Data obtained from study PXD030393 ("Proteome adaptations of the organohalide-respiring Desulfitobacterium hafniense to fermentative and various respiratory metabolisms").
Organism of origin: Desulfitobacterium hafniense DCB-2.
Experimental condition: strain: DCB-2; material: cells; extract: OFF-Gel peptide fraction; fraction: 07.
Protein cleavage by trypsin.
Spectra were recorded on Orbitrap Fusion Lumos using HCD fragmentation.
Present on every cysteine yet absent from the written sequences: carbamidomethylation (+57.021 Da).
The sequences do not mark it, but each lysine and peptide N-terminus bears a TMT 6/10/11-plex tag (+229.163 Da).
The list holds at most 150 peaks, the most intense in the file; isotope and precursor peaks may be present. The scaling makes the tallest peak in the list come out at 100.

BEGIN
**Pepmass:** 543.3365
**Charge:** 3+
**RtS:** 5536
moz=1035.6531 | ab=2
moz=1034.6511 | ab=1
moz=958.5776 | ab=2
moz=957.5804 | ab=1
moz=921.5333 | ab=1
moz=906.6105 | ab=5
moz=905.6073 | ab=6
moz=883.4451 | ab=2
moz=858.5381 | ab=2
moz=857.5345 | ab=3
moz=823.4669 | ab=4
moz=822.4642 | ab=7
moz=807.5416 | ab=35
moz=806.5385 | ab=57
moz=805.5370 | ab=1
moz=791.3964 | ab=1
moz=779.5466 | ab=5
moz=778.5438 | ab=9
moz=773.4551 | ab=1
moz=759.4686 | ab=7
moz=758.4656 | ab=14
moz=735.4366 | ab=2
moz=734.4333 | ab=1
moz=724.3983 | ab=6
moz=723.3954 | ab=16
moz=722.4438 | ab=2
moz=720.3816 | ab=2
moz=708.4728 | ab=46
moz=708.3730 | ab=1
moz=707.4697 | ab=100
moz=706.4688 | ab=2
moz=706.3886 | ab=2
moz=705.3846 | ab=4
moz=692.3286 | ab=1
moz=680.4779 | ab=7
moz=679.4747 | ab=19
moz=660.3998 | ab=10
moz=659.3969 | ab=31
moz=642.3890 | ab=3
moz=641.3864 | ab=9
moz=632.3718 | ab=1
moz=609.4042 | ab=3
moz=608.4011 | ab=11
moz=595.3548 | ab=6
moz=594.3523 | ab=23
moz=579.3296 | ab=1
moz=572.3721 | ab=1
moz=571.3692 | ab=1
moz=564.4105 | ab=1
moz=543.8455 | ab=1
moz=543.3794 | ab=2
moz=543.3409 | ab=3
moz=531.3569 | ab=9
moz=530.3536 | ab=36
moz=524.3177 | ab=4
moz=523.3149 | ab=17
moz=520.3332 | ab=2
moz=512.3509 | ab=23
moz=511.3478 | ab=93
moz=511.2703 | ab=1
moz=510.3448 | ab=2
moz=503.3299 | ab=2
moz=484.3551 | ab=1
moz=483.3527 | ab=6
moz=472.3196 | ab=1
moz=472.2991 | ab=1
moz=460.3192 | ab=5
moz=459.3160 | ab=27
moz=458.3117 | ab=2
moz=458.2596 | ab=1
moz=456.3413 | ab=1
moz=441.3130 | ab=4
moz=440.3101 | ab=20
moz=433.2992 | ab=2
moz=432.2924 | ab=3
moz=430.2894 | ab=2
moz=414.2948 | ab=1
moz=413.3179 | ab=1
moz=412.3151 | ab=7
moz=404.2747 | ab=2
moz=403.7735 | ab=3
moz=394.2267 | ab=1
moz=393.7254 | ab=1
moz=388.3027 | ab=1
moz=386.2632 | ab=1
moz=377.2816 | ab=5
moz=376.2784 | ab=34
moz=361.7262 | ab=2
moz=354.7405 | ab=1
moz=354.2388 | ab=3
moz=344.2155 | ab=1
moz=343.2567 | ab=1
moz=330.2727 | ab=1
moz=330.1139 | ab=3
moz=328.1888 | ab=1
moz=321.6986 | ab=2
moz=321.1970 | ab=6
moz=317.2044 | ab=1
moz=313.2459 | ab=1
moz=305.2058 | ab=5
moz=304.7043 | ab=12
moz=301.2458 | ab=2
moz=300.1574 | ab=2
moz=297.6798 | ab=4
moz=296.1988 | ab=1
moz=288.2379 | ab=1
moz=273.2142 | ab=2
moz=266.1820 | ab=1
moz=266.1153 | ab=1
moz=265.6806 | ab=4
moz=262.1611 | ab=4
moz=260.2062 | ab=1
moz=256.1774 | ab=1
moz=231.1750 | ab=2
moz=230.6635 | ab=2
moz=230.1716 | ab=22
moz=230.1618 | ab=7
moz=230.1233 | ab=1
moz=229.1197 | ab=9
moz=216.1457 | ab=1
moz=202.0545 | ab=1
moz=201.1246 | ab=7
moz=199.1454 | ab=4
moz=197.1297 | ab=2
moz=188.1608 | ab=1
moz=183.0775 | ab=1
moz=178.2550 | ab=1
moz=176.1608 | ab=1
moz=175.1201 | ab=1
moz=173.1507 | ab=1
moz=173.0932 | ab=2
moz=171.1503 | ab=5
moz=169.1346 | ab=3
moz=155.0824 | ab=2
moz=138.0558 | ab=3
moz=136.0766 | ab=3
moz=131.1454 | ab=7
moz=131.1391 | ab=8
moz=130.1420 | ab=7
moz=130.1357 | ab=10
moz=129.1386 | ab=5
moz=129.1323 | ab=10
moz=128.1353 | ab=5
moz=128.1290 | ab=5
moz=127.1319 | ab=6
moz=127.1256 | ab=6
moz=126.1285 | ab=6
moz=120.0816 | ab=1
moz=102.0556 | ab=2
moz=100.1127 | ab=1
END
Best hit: PLAPVVVEAM(ox)K - 0.99
Chemical formula: C69[13C]8H132N14[15N]2O19S; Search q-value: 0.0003; Source protein: LL-diaminopimelate aminotransferase (dapL, Q18T09); Location: 47-57; Precursor neutral mass: 1626.988 Da; Residues whose order the peaks leave open: P1-L2
Labelled peaks:
707.4697,b5
511.3478,b3
806.5385,b6
708.4728,b5 M+1
530.3536,y3-CH4SO
807.5416,b6 M+1
376.2784,y1
659.3969,y4-CH4SO
459.3160,y2-CH4SO
594.3523,y3
512.3509,b3 M+1
230.1716,tag ion
440.3101,b2
679.4747,a5
523.3149,y2
723.3954,y4
758.4656,y5-CH4SO
608.4011,b4
660.3998,y4-CH4SO M+1
129.1323,reporter
130.1357,reporter
778.5438,a6
229.1197,internal VE
531.3569,y3-CH4SO M+1
131.1391,reporter
131.1454,reporter
230.1618,y2-CH4SO++
412.3151,a2
130.1420,reporter
680.4779,a5 M+1
822.4642,y5
201.1246,internal VE-CO
759.4686,y5-CH4SO M+1
724.3983,y4 M+1
595.3548,y3 M+1
127.1256,reporter
483.3527,a3
127.1319,reporter
126.1285,reporter
905.6073,b7
377.2816,y1 M+1
128.1290,reporter
128.1353,reporter
779.5466,a6 M+1
460.3192,y2-CH4SO M+1
129.1386,reporter
171.1503,internal VV-CO
906.6105,b7 M+1
265.6806,y3-CH4SO++
524.3177,y2 M+1
297.6798,y3++
823.4669,y5 M+1
262.1611,y2++
705.3846,y4-H2O
441.3130,b2 M+1
199.1454,internal VV
857.5345,y6-CH4SO
609.4042,b4 M+1
169.1346,internal PV-CO
543.3409,p+++
102.0556,immonium E
197.1297,internal PV
300.1574,internal VEA
858.5381,y6-CH4SO M+1
230.6635,y2-CH4SO++ M+1
231.1750,tag ion M+1
706.3886,y4-H2O M+1
1035.6531,b8 M+1
1034.6511,b8
484.3551,a3 M+1
921.5333,y6
296.1988,internal PVV
328.1888,internal VVE
266.1820,y3-CH4SO++ M+1
230.1233,internal VE M+1
413.3179,a2 M+1